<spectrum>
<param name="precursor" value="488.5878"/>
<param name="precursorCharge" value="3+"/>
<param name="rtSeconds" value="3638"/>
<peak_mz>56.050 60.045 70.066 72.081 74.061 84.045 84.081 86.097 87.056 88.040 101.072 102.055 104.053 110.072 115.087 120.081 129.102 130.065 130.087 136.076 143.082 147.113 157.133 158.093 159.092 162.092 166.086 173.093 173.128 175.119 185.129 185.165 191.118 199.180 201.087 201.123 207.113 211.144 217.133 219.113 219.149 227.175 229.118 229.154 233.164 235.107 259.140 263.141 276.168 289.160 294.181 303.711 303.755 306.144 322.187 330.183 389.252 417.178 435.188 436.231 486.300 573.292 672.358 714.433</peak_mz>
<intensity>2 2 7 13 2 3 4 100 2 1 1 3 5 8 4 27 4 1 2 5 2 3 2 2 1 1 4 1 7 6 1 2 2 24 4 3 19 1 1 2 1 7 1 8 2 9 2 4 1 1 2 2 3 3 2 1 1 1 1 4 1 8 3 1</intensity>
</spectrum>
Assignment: LLSFAEMVHNFR
Confidence in the match: secure
Modified residues: none
Calculated mass: 1462.7391 Da
Explained intensity: 76%
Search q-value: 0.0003
Peak labels: 86.10 imm. L/I, 120.08 imm. F, 199.18 a2, 207.11 int(SF-CO), 72.08 imm. V, 235.11 int(SF), 573.29 y4, 110.07 imm. H, 173.13 int(LS-CO), 227.18 b2, 175.12 y1, 104.05 imm. M, 436.23 y3, 201.09 int(AE), 672.36 y5, 102.06 imm. E, 306.14 int(SFA), 201.12 int(LS), 84.05 imm. E-H2O, 322.19 y2, 219.11 int(FA), 60.05 imm. S, 87.06 imm. N, 191.12 int(FA-CO), 158.09 y1-NH3, 435.19 int(SFAE), 173.09 int(AE-CO)

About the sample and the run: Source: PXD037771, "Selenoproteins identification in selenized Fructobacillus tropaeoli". Taxonomy: Fructobacillus tropaeoli. Sample conditions: strain: CRL 2034; material: cell-free extract; medium: MRSf; time: 24 h growth; extract: size-exclusion chromatography selenium peak fraction, trypsin digest. The digest was prepared with trypsin. Run on Q Exactive HF, fragmented with HCD.